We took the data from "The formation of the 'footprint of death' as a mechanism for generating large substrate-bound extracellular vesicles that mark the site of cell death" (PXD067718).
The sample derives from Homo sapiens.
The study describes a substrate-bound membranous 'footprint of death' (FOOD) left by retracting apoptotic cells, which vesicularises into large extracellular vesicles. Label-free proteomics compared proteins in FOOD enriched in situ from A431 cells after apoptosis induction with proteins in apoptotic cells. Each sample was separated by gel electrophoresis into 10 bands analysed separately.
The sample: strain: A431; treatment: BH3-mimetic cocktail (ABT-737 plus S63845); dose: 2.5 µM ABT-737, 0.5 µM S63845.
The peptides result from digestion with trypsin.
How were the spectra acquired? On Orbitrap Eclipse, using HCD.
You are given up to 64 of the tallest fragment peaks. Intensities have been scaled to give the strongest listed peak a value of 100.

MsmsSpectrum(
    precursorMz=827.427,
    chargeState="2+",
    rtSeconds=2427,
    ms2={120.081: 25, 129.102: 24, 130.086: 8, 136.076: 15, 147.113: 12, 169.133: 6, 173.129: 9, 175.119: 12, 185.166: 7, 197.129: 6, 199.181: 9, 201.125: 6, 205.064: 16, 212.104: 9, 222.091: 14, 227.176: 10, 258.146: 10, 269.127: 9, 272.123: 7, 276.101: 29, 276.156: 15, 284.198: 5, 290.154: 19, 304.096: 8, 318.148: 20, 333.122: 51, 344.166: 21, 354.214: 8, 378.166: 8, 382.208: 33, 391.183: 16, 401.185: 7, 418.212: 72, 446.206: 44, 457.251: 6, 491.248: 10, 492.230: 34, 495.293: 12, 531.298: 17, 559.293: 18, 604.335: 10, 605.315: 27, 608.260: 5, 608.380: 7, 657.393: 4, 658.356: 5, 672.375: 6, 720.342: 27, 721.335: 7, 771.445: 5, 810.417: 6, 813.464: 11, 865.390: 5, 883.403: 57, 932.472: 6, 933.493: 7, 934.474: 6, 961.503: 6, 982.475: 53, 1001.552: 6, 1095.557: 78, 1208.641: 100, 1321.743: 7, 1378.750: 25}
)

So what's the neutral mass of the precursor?
First m/z − 1.00728, then × 2: 1652.839 Da.

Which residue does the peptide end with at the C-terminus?
That is lysine (K).

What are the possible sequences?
{"GAM[Oxidation]GIILVYDITDEK": "almost certain, 99%"}

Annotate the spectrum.
y1-18 at 129.102, y1-17 at 130.086, immonium Y at 136.076, y1 at 147.113, internal-II-28 at 199.181, internal-M[Oxidation]G at 205.064, b3-64 at 212.104, internal-II at 227.176, y2-18 at 258.146, b4-64 at 269.127, b3 at 276.101, y2 at 276.156, internal-GII at 284.198, internal-M[Oxidation]GI at 318.148, b4 at 333.122, internal-VYD at 378.166, b5-64 at 382.208, y3 at 391.183, a5 at 418.212, b5 at 446.206, internal-LVYD at 491.248, y4 at 492.230, b6-64 at 495.293, a6 at 531.298, b6 at 559.293, y5 at 605.315, b7-64 at 608.380, b7 at 672.375, y6 at 720.342, b8 at 771.445, y7-18 at 865.390, y7 at 883.403, y8 at 982.475, y9 at 1095.557, y10 at 1208.641, y12 at 1378.750